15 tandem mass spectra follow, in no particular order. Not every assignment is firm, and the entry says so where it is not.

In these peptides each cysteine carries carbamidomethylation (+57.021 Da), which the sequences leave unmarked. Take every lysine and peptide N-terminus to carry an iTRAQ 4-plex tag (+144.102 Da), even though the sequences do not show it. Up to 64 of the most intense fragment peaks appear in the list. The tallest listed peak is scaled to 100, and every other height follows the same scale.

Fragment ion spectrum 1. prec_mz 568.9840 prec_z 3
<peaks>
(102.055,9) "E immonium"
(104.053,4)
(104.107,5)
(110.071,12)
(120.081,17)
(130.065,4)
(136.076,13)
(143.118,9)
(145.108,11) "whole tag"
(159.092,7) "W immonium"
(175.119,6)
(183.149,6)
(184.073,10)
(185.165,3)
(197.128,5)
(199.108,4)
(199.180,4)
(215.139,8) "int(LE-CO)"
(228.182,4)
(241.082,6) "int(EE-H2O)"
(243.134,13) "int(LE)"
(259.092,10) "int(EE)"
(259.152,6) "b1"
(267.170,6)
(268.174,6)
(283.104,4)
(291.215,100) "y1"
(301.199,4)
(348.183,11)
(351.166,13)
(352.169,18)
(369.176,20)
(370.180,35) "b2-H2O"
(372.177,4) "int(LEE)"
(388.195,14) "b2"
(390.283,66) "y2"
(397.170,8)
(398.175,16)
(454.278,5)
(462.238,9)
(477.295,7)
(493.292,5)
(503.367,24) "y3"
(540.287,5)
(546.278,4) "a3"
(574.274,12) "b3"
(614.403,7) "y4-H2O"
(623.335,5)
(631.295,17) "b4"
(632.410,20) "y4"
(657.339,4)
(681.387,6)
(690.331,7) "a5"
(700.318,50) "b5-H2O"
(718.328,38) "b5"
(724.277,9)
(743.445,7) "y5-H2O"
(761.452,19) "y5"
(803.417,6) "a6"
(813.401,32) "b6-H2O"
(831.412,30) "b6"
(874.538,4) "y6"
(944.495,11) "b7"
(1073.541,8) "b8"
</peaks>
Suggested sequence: NEWGSLLEELVK (confidence 99%)
Modified residues: only the fixed ones
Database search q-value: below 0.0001
Precursor neutral mass: 1703.930 Da

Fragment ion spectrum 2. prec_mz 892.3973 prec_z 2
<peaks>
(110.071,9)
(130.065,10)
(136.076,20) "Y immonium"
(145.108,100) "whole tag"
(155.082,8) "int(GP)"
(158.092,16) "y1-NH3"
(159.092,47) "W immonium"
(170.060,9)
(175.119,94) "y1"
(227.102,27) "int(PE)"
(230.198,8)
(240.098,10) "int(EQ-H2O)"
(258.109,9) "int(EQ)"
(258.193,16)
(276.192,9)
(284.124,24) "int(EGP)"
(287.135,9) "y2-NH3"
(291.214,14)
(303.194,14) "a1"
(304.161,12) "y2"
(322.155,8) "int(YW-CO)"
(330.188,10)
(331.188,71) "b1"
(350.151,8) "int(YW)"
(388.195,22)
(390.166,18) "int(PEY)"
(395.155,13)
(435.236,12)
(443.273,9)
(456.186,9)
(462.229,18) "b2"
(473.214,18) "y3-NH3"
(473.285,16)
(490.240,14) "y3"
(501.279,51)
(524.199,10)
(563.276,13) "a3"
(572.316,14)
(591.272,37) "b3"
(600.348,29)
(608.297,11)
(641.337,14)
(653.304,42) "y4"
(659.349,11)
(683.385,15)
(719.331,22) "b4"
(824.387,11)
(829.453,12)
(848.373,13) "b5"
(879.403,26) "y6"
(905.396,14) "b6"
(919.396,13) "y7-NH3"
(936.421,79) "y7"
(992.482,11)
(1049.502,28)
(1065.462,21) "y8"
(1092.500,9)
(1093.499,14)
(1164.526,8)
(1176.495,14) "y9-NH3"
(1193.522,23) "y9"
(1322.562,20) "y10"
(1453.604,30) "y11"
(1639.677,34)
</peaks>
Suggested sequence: WMEQEGPEYWER (confidence 99%)
Modified residues: only the fixed ones
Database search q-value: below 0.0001
Precursor neutral mass: 1782.780 Da

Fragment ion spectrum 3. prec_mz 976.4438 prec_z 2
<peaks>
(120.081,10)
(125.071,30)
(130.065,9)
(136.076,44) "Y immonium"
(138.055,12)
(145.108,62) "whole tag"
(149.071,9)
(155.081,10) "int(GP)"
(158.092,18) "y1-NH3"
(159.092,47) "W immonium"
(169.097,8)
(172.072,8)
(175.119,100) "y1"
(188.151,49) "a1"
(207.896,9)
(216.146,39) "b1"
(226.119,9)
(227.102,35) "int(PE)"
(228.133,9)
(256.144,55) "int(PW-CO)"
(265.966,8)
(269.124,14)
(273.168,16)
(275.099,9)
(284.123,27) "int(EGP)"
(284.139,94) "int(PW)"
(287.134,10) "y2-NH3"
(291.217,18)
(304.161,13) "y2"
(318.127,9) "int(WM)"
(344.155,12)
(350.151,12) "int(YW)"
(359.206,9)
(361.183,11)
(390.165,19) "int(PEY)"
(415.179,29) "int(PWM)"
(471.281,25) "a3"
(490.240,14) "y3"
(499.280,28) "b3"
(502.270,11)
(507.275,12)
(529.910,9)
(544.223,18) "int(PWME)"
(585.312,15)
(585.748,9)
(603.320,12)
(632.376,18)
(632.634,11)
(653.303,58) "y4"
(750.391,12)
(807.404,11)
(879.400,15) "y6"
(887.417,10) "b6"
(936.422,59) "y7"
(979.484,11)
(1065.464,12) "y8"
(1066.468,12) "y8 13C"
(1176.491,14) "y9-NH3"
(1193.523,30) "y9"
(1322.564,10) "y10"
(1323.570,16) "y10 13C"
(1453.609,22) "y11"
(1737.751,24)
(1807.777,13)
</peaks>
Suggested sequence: APWMEQEGPEYWER (confidence 99%)
Modified residues: only the fixed ones
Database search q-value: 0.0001
Precursor neutral mass: 1950.873 Da

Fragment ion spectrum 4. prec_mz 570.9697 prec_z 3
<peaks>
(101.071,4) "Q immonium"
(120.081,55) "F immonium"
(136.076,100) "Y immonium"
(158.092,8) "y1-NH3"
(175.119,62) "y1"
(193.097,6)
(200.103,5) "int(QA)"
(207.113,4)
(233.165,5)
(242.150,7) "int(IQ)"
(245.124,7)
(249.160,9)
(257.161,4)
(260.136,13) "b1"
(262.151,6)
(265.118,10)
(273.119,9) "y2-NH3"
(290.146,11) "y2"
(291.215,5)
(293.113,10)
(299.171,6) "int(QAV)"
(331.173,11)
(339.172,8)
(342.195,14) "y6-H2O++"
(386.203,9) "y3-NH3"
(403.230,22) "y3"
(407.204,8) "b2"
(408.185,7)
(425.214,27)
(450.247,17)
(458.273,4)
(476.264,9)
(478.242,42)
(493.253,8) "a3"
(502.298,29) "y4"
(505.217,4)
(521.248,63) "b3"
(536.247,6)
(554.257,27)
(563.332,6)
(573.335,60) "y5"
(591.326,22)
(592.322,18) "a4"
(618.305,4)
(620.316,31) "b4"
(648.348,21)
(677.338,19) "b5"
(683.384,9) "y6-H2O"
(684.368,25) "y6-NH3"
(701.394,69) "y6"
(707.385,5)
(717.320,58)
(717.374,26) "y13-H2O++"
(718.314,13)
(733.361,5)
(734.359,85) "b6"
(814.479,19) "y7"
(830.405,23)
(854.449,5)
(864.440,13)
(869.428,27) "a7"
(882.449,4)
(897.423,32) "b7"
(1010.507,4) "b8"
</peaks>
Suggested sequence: DFNVGGYIQAVLDR (confidence 99%)
Modified residues: only the fixed ones
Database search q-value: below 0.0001
Precursor neutral mass: 1709.887 Da

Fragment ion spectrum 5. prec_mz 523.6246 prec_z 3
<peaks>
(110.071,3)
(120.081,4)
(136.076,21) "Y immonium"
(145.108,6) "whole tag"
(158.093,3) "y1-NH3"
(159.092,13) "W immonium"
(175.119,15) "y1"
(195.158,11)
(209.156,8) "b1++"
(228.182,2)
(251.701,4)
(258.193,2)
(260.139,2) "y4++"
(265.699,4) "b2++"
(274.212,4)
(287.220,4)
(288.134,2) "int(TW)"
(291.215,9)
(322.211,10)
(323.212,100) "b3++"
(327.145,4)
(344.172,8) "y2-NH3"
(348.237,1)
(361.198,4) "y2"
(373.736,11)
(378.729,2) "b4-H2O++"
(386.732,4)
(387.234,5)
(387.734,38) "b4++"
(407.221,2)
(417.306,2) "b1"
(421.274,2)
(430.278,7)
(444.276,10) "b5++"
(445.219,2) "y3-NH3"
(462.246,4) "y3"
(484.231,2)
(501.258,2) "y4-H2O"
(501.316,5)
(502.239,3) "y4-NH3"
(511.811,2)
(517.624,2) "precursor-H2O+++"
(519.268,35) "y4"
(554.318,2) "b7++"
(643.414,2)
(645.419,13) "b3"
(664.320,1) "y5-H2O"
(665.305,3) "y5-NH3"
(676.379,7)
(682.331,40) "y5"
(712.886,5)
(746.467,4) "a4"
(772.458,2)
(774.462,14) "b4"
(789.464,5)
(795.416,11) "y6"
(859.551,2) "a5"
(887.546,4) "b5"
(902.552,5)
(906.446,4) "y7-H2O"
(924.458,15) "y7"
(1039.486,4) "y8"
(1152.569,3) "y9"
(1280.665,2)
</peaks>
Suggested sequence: KLDELYGTWR (confidence 99%)
Modified residues: only the fixed ones
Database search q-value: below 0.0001
Precursor neutral mass: 1567.852 Da

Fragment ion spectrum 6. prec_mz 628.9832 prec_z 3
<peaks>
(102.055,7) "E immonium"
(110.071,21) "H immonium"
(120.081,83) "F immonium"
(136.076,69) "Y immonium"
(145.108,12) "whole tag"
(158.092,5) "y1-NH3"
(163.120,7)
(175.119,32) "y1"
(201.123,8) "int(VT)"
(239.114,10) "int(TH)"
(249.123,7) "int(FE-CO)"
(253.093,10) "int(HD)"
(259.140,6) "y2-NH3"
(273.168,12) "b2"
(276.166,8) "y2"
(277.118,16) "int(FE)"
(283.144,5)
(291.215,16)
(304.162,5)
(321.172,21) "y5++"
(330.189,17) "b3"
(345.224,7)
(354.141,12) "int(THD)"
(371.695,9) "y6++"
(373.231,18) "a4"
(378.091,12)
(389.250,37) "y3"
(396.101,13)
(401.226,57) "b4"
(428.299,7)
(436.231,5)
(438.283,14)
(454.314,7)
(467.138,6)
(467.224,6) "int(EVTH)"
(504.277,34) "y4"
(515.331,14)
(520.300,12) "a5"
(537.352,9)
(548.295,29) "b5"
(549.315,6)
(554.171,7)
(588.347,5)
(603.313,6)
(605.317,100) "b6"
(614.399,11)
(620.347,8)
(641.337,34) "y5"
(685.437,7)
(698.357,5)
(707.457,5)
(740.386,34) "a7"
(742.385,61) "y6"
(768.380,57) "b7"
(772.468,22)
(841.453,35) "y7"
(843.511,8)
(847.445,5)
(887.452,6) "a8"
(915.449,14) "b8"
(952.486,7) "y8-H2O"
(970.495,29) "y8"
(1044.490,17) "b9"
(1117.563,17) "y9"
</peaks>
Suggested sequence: GAGAFGYFEVTHDITR (confidence 99%)
Modified residues: only the fixed ones
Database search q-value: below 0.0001
Precursor neutral mass: 1883.928 Da

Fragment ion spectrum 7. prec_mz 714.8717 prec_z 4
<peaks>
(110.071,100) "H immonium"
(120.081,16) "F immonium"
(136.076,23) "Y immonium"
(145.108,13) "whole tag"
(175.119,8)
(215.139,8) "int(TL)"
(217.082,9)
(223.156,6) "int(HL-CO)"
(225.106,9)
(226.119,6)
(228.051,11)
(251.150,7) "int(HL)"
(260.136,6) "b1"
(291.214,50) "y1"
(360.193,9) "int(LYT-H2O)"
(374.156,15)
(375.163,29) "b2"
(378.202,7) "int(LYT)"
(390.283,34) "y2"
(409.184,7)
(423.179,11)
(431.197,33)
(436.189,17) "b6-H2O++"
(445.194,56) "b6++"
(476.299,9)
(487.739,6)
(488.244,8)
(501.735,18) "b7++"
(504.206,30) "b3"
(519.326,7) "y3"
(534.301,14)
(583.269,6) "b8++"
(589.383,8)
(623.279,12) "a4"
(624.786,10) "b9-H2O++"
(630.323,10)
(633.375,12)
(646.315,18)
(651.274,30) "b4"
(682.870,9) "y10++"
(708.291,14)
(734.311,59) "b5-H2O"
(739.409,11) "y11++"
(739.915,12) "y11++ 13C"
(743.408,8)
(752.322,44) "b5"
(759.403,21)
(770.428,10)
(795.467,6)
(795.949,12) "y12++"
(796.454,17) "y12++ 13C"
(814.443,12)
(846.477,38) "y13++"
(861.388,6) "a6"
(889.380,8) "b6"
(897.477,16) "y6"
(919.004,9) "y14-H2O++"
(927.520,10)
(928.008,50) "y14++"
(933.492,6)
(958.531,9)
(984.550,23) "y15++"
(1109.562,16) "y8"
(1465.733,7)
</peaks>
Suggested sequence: DDEFTHLYTLIVRPDNTYEVK (confidence 99%)
Modified residues: only the fixed ones
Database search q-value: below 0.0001
Precursor neutral mass: 2855.458 Da

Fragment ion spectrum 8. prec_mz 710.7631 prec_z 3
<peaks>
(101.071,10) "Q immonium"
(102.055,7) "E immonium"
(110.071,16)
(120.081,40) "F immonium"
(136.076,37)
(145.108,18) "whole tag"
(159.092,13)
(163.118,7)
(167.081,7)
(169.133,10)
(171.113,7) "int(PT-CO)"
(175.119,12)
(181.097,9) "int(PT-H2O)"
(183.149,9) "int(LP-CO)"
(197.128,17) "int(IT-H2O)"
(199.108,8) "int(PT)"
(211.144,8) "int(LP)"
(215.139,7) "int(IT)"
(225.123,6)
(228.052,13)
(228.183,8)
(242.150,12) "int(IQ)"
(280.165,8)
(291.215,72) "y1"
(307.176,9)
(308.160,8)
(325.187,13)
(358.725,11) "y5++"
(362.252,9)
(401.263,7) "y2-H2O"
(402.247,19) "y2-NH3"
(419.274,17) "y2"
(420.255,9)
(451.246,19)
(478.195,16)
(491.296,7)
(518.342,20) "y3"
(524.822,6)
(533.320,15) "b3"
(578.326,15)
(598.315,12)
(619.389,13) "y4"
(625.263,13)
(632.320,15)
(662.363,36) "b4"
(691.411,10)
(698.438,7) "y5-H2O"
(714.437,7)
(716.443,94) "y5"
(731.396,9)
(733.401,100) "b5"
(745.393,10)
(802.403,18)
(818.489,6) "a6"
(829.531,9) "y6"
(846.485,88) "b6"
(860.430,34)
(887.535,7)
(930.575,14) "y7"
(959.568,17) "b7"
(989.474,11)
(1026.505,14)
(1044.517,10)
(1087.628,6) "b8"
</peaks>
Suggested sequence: IFQEALIQITLPTVQK (confidence 99%)
Modified residues: only the fixed ones
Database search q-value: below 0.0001
Precursor neutral mass: 2129.267 Da

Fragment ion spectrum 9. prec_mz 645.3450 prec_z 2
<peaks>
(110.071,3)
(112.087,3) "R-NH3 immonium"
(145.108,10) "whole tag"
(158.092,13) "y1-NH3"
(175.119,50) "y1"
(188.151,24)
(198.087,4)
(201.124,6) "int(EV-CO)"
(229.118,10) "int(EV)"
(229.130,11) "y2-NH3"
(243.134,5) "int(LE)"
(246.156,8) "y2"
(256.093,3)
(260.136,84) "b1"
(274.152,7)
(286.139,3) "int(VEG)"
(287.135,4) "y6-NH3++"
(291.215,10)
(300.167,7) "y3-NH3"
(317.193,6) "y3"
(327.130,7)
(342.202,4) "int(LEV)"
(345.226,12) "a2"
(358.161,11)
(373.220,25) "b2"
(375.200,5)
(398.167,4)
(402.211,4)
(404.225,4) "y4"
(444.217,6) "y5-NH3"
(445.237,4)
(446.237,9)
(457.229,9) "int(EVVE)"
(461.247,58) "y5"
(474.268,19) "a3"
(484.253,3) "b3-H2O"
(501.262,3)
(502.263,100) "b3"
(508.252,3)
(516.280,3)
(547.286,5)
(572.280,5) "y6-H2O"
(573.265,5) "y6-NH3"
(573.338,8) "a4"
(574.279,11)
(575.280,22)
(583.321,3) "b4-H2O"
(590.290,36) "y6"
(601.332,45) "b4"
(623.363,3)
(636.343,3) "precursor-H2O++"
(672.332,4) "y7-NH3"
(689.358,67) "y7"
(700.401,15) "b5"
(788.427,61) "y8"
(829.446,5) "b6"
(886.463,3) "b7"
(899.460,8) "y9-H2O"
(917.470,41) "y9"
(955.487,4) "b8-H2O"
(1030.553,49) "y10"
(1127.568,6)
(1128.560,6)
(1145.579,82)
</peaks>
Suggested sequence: DLEVVEGSAAR (confidence 99%)
Modified residues: only the fixed ones
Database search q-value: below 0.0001
Precursor neutral mass: 1288.675 Da

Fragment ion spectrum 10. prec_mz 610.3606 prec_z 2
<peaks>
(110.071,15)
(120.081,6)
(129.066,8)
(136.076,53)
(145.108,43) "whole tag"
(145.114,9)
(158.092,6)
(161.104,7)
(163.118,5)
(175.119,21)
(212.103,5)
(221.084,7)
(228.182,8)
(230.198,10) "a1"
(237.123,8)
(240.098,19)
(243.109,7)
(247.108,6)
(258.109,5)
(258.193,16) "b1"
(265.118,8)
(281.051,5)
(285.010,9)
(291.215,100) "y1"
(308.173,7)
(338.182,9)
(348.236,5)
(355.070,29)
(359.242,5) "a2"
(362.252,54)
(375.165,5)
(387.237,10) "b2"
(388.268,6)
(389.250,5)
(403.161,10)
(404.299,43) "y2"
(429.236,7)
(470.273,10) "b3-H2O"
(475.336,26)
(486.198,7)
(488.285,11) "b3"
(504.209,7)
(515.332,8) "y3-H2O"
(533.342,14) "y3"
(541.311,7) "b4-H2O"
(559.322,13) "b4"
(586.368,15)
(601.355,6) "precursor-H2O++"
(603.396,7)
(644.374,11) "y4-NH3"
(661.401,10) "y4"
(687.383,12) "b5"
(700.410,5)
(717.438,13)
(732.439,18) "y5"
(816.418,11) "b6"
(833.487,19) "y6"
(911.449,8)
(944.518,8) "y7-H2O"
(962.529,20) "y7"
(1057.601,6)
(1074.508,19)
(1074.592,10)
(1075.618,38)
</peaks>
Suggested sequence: LETAQELK (confidence 99%)
Modified residues: only the fixed ones
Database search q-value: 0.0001
Precursor neutral mass: 1218.707 Da

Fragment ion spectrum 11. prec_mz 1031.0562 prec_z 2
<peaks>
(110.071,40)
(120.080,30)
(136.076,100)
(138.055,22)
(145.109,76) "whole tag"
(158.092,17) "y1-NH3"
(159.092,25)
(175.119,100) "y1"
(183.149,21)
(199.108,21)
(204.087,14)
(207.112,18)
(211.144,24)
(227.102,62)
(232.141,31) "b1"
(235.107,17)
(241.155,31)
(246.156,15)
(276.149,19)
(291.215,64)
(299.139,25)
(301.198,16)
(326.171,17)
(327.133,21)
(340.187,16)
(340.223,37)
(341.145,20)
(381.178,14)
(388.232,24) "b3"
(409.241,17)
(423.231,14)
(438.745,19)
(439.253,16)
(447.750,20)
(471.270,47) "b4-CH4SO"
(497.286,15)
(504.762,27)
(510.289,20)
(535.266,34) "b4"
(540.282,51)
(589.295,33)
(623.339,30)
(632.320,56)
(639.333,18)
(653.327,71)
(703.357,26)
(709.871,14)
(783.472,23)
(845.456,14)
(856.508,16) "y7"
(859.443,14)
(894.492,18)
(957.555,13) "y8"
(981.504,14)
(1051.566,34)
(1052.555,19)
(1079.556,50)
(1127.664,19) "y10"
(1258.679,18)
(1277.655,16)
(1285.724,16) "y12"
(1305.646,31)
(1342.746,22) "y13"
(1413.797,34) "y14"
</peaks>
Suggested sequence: SVGM(ox)IAGGTGITPMLQVIR (confidence 90%)
Modified residues: oxidation on M4
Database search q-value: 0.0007
Precursor neutral mass: 2060.098 Da

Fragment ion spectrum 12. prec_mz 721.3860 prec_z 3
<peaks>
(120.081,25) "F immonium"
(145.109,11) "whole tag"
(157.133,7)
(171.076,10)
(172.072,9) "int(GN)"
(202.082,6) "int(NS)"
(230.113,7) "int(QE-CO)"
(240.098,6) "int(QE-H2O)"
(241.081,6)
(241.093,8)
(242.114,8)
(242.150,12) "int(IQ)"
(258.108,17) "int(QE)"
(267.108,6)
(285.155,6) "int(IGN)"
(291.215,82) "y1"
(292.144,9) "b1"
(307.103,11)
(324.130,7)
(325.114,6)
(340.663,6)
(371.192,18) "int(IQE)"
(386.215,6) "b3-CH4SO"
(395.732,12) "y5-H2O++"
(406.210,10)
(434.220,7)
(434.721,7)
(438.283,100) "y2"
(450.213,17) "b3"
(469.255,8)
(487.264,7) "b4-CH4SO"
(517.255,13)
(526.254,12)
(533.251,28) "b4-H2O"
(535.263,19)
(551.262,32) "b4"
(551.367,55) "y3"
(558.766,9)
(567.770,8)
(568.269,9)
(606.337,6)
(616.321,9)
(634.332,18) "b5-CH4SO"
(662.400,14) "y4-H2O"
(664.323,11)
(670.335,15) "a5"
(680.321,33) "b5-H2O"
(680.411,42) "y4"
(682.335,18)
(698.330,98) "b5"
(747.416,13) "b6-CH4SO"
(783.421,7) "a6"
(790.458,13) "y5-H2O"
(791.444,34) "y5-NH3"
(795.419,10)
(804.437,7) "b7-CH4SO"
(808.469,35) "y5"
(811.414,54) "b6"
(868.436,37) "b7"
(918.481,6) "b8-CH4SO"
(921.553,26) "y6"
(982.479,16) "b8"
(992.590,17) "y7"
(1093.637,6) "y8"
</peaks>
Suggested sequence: M(ox)ASTFIGNSTAIQELFK (confidence 50%); or M(ox)SATFIGNSTAIQELFK (confidence 30%); or MSSTFIGNSTAIQELFK (confidence 10%)
More than one peptide fits the precursor and some of the fragments.
Precursor neutral mass: 2161.136 Da

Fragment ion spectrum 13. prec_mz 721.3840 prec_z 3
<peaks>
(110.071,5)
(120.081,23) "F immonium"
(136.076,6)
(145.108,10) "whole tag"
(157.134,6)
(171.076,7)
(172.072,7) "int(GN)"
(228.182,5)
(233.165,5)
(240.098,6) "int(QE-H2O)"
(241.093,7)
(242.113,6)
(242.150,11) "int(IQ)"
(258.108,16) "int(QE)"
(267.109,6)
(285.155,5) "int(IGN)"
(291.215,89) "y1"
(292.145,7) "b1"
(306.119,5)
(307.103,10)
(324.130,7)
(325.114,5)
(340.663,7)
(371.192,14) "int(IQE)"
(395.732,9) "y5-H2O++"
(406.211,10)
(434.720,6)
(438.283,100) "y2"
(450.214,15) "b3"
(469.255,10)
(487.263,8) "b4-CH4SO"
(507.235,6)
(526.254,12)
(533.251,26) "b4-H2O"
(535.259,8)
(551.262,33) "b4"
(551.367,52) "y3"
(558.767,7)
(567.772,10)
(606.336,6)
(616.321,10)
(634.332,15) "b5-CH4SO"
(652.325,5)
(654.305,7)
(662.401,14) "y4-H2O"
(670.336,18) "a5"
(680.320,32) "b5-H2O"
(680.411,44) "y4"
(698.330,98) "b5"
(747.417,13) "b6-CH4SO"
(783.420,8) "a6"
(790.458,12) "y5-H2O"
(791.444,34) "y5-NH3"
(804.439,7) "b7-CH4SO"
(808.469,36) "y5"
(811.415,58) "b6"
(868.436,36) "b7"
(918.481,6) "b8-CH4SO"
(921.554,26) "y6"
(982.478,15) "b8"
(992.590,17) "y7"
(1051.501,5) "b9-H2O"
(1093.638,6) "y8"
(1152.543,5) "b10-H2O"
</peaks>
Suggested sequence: M(ox)ASTFIGNSTAIQELFK (confidence 45%); or M(ox)SATFIGNSTAIQELFK (confidence 25%); or MSSTFIGNSTAIQELFK (confidence 15%)
More than one peptide fits the precursor and some of the fragments.
Precursor neutral mass: 2161.130 Da

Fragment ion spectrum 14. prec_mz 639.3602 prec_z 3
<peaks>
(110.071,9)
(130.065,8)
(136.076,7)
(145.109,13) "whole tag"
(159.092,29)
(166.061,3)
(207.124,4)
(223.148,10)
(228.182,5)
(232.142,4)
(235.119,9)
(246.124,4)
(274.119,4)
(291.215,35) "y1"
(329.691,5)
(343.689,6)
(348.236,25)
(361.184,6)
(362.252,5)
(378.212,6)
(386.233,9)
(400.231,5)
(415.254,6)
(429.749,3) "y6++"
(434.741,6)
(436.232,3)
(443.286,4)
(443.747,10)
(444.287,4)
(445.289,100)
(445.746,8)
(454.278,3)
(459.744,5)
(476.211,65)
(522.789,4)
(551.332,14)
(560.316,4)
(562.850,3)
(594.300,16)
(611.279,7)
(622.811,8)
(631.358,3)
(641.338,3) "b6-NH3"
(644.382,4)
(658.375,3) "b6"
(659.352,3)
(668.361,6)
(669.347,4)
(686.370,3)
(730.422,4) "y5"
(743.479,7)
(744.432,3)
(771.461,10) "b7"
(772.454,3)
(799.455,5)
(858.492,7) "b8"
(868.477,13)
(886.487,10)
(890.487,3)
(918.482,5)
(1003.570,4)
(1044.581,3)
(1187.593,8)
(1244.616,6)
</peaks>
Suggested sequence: AQGSVALSVTQDPARK (confidence 35%); or SKDSDGFIRVSSGK via the M+1 peak (confidence 10%); or something else (confidence 55%)
More than one peptide fits the precursor and some of the fragments.
Precursor neutral mass: 1915.059 Da

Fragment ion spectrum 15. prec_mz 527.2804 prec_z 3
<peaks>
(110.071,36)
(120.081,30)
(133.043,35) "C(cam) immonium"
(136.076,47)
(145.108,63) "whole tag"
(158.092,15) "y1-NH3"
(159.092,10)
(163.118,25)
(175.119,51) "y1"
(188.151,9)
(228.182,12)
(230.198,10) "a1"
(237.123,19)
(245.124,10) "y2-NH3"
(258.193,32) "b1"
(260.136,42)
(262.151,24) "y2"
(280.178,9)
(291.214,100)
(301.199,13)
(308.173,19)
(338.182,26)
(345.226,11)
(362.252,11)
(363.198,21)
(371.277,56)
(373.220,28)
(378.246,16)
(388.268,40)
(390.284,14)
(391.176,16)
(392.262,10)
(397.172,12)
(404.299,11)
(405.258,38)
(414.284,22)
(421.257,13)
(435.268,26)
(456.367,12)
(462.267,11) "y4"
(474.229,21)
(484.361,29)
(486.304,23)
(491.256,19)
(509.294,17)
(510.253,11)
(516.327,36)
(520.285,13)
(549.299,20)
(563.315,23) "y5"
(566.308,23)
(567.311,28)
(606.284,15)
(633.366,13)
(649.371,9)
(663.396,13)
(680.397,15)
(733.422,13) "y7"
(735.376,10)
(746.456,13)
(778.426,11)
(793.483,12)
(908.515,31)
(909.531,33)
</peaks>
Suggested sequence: IVCDNTGITTVSR (confidence 75%); or something else (confidence 25%)
Precursor neutral mass: 1578.819 Da

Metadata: Organism: Mus musculus. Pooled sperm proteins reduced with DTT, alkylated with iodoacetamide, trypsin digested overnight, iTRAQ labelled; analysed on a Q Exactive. Sample details: material: sperm; itraq mix: Cmtm4 knockout and wild type. Cleaved with trypsin. Measurements were performed with Q Exactive as the instrument.